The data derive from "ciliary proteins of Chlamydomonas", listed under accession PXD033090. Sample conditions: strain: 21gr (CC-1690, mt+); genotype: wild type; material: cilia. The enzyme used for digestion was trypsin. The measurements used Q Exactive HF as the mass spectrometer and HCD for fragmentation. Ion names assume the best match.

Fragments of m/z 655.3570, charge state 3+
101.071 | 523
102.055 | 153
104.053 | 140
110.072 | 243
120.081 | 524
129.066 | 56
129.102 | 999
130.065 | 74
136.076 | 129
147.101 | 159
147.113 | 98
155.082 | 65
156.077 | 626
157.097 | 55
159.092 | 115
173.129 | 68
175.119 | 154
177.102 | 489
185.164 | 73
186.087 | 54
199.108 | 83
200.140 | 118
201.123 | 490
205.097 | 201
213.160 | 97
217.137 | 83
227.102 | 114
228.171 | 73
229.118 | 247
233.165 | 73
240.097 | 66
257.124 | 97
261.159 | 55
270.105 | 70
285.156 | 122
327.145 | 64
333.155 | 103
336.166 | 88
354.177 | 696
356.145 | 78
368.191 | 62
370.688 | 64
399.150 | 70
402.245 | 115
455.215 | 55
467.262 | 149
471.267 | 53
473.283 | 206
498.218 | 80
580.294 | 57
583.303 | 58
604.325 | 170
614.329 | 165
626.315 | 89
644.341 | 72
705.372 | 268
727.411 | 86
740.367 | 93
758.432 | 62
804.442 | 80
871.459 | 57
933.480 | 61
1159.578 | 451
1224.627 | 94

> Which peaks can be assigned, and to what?
156.077 [y1]; 257.124 [y2]; 129.066 [y2++]; 354.177 [y3]; 467.262 [y4]; 614.329 [y5]; 727.411 [y6]; 1224.627 [y11]; 804.442 [y15++]; 229.118 [b2]; 336.166 [y3-H2O]; 201.123 [a2]; 285.156 [int QGV]; 399.150 [int PGDE]; 498.218 [int PGDEV]; 101.071 [imm(Q)]; 102.055 [imm(E)]; 110.072 [imm(H)]; 120.081 [imm(F)]

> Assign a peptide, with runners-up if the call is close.
VEQGVVKPGDEVIFLPTH [99%]

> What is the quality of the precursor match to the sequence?
theoretical_mz=655.3544; error=+3.9 ppm.